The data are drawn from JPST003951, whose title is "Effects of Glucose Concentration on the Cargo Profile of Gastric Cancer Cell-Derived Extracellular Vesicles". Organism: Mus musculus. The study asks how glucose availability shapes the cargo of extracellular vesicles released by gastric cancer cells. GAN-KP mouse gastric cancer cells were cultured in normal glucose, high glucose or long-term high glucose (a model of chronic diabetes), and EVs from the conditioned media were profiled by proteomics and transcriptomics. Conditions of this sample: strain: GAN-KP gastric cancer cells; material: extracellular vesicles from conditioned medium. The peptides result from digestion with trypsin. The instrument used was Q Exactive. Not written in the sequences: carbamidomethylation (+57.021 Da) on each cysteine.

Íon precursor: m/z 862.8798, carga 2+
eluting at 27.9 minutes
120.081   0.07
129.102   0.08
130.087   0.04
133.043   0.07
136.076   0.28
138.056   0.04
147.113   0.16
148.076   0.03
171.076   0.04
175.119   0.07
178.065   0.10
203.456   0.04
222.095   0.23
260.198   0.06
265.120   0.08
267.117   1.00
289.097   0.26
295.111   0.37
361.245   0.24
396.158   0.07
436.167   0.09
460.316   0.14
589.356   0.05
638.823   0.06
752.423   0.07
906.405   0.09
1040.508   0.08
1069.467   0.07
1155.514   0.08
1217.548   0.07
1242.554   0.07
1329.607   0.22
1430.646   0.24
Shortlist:
1) MYTSSDCQYEVTIK (99%)
Formula: C73H113N17O27S2 | Theoretical neutral mass: 1723.7433 Da | Precursor error: +1.0 ppm | Matched intensity: 77% | Bond coverage: 10 of 13 | Protein match: GPI inositol-deacylase (Pgap1, Q3UUQ7) | Location: 567-580
Fragment annotation:
267.117,a_2
295.111,b_2
136.076,immonium Y
289.097,CQ internal
361.245,y_3
1430.646,y_12
1329.607,y_11
147.113,y_1
460.316,y_4
129.102,y_1-H2O
1040.508,y_8
265.120,YT internal
396.158,b_3
133.043,immonium C(cam)
752.423,y_6
1242.554,y_10
260.198,y_2
589.356,y_5
130.087,y_1-NH3